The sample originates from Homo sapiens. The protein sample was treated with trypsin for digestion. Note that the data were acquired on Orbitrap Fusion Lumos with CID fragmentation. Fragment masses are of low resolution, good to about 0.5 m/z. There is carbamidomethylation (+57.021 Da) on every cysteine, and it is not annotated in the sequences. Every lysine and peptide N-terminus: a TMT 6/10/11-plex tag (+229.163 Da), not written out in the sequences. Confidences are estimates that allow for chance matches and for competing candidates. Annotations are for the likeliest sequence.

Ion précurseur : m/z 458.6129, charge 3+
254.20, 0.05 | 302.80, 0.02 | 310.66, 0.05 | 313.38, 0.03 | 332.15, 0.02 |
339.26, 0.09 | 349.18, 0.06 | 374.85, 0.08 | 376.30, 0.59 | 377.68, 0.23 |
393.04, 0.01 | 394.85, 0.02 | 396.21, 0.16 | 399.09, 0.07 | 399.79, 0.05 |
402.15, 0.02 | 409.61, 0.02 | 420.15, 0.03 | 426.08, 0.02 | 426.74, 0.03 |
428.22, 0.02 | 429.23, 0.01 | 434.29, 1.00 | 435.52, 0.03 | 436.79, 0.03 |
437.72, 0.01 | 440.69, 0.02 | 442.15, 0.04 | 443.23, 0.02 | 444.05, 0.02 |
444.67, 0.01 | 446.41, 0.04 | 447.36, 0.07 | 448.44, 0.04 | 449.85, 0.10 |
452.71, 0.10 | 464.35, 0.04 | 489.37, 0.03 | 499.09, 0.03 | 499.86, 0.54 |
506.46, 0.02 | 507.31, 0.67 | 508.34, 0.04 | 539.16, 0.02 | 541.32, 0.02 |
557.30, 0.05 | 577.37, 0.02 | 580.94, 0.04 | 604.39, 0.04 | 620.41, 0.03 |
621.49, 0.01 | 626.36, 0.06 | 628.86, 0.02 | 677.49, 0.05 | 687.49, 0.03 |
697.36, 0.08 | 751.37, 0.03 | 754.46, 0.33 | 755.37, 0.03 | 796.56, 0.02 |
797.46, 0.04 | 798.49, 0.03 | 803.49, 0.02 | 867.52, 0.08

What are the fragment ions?
b7²⁺ 434.29, y2 507.31, y1 376.30, b8²⁺ 499.86, b6 754.46, b6²⁺ 377.68, precursor-H2O³⁺ 452.71, y4²⁺ 339.26, b7 867.52, b5 697.36, y5²⁺ 374.85, b5²⁺ 349.18, b4 626.36, y4 677.49, y3 620.41, b6+i 755.37, y3+i 621.49

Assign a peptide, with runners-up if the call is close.
EPGIAGLMK - 0.99

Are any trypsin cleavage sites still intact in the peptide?
No missed cleavages.

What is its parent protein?
Thymocyte nuclear protein 1 (THYN1, Q9P016), residues 120 to 128.

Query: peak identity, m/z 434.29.
The ion b7²⁺ accounts for m/z 434.29: the first 7 residues (EPGIAGL), charge 2+.

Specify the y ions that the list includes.
y1, y2, y3, y4 and y5.